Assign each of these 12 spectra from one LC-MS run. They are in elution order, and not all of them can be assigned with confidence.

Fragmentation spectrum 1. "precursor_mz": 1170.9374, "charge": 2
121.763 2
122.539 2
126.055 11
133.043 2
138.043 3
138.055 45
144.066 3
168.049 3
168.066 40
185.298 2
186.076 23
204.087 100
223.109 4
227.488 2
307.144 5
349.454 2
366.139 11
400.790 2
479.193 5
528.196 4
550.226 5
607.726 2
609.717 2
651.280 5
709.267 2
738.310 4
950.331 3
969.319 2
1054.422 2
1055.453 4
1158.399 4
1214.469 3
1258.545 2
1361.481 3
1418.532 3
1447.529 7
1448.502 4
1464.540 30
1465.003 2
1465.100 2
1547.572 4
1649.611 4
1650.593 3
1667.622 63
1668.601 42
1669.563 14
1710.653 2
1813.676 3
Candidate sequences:
1. SYC[Carbamidomethyl]SDN[Glycan:HexNAc2Hex2Fuc1]STAGDC[Carbamidomethyl]K | 0.90
Cleavages seen: 7 of 12
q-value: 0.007
Source protein: Sialomucin core protein 24 (CD164, Q2YDH0)
Fragment assignments: oxonium HexNAc = 204.087, Y1 = 1667.622, oxonium HexNAc fragment = 138.055, oxonium HexNAc-2H2O = 168.066, Y0 = 1464.540, oxonium HexNAc-H2O = 186.076, oxonium HexHexNAc = 366.139, y5 = 550.226, y2 = 307.144, y6 = 651.280, y4 = 479.193, oxonium Hex2HexNAc = 528.196, b11 = 1158.399, y7 = 738.310, a2 = 223.109, Y1+Fuc = 1813.676, oxonium HexNAc fragment = 144.066, y11++ = 607.726, y10 = 1054.422, b9-NH3 = 969.319, imm(C(cam)) = 133.043

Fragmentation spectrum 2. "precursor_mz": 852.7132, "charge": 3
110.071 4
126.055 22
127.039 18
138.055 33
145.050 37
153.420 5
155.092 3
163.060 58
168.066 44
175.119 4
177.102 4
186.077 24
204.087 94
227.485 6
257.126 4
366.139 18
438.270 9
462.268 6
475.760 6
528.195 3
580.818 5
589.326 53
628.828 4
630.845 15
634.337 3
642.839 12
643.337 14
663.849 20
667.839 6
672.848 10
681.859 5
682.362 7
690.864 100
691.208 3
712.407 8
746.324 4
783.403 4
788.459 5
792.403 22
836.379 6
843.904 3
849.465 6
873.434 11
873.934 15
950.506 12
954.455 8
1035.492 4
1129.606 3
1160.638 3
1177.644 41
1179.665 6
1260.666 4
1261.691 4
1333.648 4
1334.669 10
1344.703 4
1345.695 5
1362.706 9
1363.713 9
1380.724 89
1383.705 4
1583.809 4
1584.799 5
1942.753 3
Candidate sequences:
1. N[Glycan:HexNAc2Hex6]ITHHISVTR | 0.90
Cleavages seen: 5 of 9
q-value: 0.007
Source protein: Sad1 and UNC84 domain containing 1 (SUN1, A0AAA9TPL0)
Fragment assignments: Y1++ = 690.864, oxonium HexNAc = 204.087, Y1 = 1380.724, Y0++ = 589.326, oxonium HexNAc-2H2O = 168.066, Y0 = 1177.644, oxonium HexNAc fragment = 138.055, oxonium HexNAc-H2O = 186.077, Y2++ = 792.403, oxonium HexHexNAc = 366.139, Y3++ M+1 = 873.934, y8 = 950.506, Y3++ = 873.434, y6 = 712.407, Y4++ = 954.455, y4 = 462.268, y7 = 849.465, y8++ = 475.760, Y2 = 1583.809, imm(H) = 110.071, y1 = 175.119, oxonium Hex2HexNAc = 528.195

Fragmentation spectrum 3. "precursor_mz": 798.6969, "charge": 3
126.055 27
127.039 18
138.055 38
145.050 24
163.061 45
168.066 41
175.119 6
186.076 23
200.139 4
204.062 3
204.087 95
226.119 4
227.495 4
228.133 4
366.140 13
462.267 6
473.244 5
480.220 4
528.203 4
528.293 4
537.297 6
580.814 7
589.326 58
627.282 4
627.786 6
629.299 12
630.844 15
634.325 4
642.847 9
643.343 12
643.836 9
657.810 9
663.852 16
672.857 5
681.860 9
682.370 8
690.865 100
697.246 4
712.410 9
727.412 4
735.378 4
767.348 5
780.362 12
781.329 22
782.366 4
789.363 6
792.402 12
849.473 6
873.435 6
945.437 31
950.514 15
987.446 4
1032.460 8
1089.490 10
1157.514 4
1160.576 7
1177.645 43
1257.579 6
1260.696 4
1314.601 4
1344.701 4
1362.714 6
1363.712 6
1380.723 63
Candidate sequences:
1. N[Glycan:HexNAc2Hex5]ITHHISVTR | 0.90
Cleavages seen: 5 of 9
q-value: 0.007
Source protein: Sad1 and UNC84 domain containing 1 (SUN1, A0AAA9TPL0)
Fragment assignments: Y1++ = 690.865, oxonium HexNAc = 204.087, Y1 = 1380.723, Y0++ = 589.326, Y0 = 1177.645, oxonium HexNAc-2H2O = 168.066, oxonium HexNAc fragment = 138.055, oxonium HexNAc-H2O = 186.076, y8 = 950.514, oxonium HexHexNAc = 366.140, Y2++ = 792.402, y6 = 712.410, y7 = 849.473, y1 = 175.119, Y3++ = 873.435, y4 = 462.267, b2 = 228.133, a2 = 200.139

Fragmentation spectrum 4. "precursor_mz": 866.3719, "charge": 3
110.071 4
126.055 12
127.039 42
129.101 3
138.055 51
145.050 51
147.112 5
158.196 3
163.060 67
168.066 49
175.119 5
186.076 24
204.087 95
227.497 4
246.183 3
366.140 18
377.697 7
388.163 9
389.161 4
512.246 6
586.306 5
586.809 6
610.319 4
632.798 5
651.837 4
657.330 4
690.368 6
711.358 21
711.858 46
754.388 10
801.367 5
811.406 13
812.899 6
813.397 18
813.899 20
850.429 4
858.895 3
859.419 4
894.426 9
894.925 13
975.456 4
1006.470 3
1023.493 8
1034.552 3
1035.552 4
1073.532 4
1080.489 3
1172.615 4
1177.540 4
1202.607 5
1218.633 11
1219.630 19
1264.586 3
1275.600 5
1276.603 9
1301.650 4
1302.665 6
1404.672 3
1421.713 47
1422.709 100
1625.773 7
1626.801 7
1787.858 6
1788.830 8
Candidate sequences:
1. SYHWN[Glycan:HexNAc2Hex6]ITAVK | 0.90
Cleavages seen: 4 of 9
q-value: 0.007
Source protein: Alpha-2-macroglobulin like 1 (A2ML1, F1MB32)
Fragment assignments: oxonium HexNAc = 204.087, oxonium HexNAc fragment = 138.055, oxonium HexNAc-2H2O = 168.066, Y1 = 1421.713, oxonium HexNAc-H2O = 186.076, Y1++ = 711.358, oxonium HexHexNAc = 366.140, Y0 = 1218.633, b3 = 388.163, Y2++ = 812.899, y1 = 147.112, b6 = 801.367, imm(H) = 110.071, y1-H2O = 129.101, y2 = 246.183

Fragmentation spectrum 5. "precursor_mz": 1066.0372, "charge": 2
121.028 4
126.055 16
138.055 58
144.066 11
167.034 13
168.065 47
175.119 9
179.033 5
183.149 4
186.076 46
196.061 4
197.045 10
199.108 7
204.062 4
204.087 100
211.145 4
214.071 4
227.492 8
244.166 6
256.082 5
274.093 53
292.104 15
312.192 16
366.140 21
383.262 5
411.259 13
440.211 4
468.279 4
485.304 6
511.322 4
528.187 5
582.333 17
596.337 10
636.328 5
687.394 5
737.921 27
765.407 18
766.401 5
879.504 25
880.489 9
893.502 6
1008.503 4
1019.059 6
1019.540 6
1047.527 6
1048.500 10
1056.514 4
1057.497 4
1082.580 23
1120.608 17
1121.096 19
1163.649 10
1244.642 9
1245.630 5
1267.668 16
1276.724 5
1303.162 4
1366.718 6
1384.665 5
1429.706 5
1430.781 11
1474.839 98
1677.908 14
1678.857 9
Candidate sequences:
1. TPIVGQPSIPGGPVR, carrying O-linked sugar of composition HexNAc1Hex1NeuAc1 (+656.228 Da) at an undetermined site | 0.90
Fragment assignments: oxonium HexNAc = 204.087, Y0 = 1474.839, oxonium HexNAc fragment = 138.055, oxonium NeuAc-H2O = 274.093, oxonium HexNAc-2H2O = 168.065, oxonium HexNAc-H2O = 186.076, Y0++ = 737.921, y9 = 879.504, oxonium HexHexNAc = 366.140, y6 = 582.333, b3 = 312.192, oxonium NeuAc = 292.104, Y1 = 1677.908, b4 = 411.259, oxonium HexNAc fragment = 144.066, y12 = 1163.649, b6 = 596.337, y1 = 175.119, b2 = 199.108, b9 = 893.502, y13 = 1276.724, a4 = 383.262, y14++ = 687.394, int PI-CO = 183.149, b5 = 468.279, int PI = 211.145

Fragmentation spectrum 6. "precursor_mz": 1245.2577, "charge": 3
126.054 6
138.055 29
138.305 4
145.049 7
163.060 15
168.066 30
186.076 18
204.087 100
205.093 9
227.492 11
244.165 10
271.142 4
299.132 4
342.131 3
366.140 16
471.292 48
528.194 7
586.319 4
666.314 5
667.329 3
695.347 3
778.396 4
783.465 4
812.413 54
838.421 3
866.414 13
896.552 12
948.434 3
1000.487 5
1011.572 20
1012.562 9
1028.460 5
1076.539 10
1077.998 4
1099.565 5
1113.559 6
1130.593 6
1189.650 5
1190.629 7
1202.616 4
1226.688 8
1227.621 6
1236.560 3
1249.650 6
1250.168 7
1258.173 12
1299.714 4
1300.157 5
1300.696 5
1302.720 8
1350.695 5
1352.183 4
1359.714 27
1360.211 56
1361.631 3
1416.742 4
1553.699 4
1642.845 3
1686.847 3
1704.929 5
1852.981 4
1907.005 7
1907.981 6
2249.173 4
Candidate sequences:
1. GNVVTSHGNPILLN[Glycan:HexNAc2Hex5]SSIPEDPNIK picked at isotope +2 | 0.90
Cleavages seen: 10 of 23
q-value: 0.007
Source protein: 5'-nucleotidase (NT5E, Q05927)
Fragment assignments: oxonium HexNAc = 204.087, Y1++ M+1 = 1360.211, y7 = 812.413, y4 = 471.292, oxonium HexNAc-2H2O = 168.066, oxonium HexNAc fragment = 138.055, Y1++ = 1359.714, oxonium HexNAc-H2O = 186.076, oxonium HexHexNAc = 366.140, b9 = 866.414, Y0++ = 1258.173, b11 = 1076.539, oxonium HexNAc M+1 = 205.093, b13 = 1302.720, oxonium Hex2HexNAc = 528.194, int PEDPNI = 666.314, y10 = 1099.565, b12 = 1189.650, b14 = 1416.742, y5 = 586.319, b3 = 271.142, b7 = 695.347, a9 = 838.421, int PED = 342.131

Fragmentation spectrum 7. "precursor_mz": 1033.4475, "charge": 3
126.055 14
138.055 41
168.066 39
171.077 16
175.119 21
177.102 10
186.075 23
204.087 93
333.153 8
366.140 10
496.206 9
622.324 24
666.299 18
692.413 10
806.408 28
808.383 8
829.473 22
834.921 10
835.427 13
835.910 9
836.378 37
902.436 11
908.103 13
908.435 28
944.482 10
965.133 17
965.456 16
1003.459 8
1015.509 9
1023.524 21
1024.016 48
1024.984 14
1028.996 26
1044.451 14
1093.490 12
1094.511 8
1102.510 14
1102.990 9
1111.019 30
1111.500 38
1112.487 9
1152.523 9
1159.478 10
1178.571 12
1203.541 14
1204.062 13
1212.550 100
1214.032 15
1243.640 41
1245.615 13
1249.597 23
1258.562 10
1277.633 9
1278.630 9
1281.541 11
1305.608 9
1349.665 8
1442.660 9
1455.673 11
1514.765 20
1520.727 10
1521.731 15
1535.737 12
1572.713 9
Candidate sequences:
1. TN[Glycan:HexNAc2Hex2Fuc1]STFVEALVDHAKEEC[Carbamidomethyl]DR picked at isotope +1 | 0.90
Cleavages seen: 7 of 18
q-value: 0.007
Source protein: Prosaposin (PSAP, P26779)
Fragment assignments: Y1++ = 1212.550, oxonium HexNAc = 204.087, oxonium HexNAc fragment = 138.055, oxonium HexNAc-2H2O = 168.066, Y0++ = 1111.019, oxonium HexNAc-H2O = 186.075, y1 = 175.119, y8 = 1044.451, y9 = 1159.478, oxonium HexHexNAc = 366.140, y10 = 1258.562, y12 = 1442.660, y14++ = 835.910, y17++ = 1003.459

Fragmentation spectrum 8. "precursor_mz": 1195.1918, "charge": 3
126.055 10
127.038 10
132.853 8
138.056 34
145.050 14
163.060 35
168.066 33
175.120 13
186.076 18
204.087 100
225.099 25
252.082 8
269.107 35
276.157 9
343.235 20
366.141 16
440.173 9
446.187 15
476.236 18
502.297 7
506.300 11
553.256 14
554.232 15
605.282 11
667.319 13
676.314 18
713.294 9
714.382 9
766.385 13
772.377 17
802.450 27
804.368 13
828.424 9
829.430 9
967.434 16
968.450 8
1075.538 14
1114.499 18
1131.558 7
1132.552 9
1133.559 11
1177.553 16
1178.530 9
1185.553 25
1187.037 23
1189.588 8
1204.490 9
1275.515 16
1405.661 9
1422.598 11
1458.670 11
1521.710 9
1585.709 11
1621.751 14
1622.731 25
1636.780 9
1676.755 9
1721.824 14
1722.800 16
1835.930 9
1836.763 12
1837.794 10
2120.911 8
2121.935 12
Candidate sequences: none found

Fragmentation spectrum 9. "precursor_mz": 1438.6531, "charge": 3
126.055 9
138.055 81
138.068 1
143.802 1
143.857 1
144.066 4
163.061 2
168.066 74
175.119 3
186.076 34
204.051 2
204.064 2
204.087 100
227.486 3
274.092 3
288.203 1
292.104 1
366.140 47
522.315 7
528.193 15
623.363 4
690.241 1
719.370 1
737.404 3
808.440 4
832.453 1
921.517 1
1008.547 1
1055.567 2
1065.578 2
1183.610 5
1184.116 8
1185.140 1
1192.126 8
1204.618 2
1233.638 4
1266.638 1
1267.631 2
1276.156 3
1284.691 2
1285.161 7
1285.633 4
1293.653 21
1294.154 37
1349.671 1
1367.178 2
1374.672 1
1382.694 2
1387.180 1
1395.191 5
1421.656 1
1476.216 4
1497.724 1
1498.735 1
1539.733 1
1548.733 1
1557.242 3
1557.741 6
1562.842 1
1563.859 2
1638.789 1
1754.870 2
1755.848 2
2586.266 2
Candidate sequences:
1. LGLSFNSISAVDNGSLANTPHLR with an N-glycan of about 1931 Da, composition not settled | 0.90
Fragment assignments: oxonium HexNAc = 204.087, oxonium HexNAc fragment = 138.055, oxonium HexNAc-2H2O = 168.066, oxonium HexHexNAc = 366.140, Y1++ M+1 = 1294.154, oxonium HexNAc-H2O = 186.076, Y1++ = 1293.653, oxonium Hex2HexNAc = 528.193, Y0++ = 1192.126, y4 = 522.315, Y4++ M+1 = 1557.741, Y2++ = 1395.191, y7 = 808.440, oxonium HexNAc fragment = 144.066, Y3++ = 1476.216, y5 = 623.363, y1 = 175.119, y6 = 737.404, Y4++ = 1557.242, b12 = 1204.618, y10 = 1065.578, y9 = 1008.547, y2 = 288.203, b8 = 832.453, y8 = 921.517, b7 = 719.370

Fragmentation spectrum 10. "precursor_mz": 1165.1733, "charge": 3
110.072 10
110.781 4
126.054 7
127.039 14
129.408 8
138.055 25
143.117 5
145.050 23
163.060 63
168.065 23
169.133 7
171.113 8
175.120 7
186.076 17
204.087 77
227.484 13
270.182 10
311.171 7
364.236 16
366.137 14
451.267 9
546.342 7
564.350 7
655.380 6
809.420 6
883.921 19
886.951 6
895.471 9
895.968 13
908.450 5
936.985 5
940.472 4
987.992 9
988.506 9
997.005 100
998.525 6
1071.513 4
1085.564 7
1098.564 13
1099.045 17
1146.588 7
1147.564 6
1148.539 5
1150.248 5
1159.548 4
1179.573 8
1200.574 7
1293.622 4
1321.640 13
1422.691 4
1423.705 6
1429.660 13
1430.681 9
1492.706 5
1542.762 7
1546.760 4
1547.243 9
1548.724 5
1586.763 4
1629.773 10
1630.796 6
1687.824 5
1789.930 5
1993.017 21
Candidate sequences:
1. LLHSLGGDDYLGLFN[Glycan:HexNAc2Hex8]R picked at isotope +1 | 0.90
Cleavages seen: 6 of 15
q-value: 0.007
Source protein: Prenylcysteine oxidase 1 (PCYOX1, F1N2K1)
Fragment assignments: Y1++ = 997.005, oxonium HexNAc = 204.087, oxonium HexNAc fragment = 138.055, oxonium HexNAc-2H2O = 168.065, Y1 = 1993.017, oxonium HexNAc-H2O = 186.076, b3 = 364.236, oxonium HexHexNAc = 366.137, Y0++ M+1 = 895.968, imm(H) = 110.072, Y0++ = 895.471, b4 = 451.267, int LG = 171.113, Y3++ = 1179.573, b5-H2O = 546.342, y1 = 175.120, b5 = 564.350, int LG-CO = 143.117, Y0 = 1789.930, b9 = 908.450, b10 = 1071.513

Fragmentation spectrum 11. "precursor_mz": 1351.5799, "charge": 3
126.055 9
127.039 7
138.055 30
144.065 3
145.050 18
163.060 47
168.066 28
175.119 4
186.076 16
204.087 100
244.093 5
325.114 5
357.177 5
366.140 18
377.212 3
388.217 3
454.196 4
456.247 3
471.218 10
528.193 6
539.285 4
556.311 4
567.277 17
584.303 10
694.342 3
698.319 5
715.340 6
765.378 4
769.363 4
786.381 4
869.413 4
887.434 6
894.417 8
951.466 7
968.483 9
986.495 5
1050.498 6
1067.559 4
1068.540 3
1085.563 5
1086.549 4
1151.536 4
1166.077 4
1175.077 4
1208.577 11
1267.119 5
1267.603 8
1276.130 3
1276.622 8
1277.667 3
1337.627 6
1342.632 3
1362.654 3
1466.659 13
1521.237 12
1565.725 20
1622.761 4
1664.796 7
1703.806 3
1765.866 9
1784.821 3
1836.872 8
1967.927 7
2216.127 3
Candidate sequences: not identified

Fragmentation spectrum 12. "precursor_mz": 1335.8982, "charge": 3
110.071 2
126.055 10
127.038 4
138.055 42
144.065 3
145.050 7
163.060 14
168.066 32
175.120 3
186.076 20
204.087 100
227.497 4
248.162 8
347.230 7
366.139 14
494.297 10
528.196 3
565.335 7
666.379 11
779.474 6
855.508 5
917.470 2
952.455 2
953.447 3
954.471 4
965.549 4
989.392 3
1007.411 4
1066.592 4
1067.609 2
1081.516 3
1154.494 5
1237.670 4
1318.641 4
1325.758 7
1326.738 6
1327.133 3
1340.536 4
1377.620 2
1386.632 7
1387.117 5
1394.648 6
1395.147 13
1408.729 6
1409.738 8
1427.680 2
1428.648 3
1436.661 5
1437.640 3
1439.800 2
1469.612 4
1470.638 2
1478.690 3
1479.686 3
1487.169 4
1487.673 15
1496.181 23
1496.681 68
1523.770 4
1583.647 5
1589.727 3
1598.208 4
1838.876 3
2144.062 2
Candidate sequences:
1. HSN[Glycan:HexNAc2Hex5]GSYSAFGEQDGNGNTWLTAFVTK picked at isotope +1 | 0.90
Cleavages seen: 11 of 25
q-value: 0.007
Source protein: Alpha-2-macroglobulin like 1 (A2ML1, F1MB32)
Fragment assignments: oxonium HexNAc = 204.087, Y1++ M+1 = 1496.681, oxonium HexNAc fragment = 138.055, oxonium HexNAc-2H2O = 168.066, Y1++ = 1496.181, oxonium HexNAc-H2O = 186.076, oxonium HexHexNAc = 366.139, Y0++ M+1 = 1395.147, y6 = 666.379, y4 = 494.297, y13 M+1 = 1409.738, y2 = 248.162, y3 = 347.230, y5 = 565.335, y7 = 779.474, y13 = 1408.729, Y0++ = 1394.648, y14 = 1523.770, y11 = 1237.670, y9 = 1066.592, y8 = 965.549, oxonium Hex2HexNAc = 528.196, oxonium HexNAc fragment = 144.065, imm(H) = 110.071

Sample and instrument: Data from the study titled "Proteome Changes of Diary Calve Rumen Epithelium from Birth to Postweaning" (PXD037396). Source species: Bos taurus. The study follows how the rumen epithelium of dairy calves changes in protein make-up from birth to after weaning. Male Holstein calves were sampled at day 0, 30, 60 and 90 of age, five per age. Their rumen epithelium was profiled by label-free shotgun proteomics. Experimental condition: strain: Holstein; material: rumen epithelium. Digested with trypsin. Instrument used: Q Exactive HF. Fragmentation used: HCD.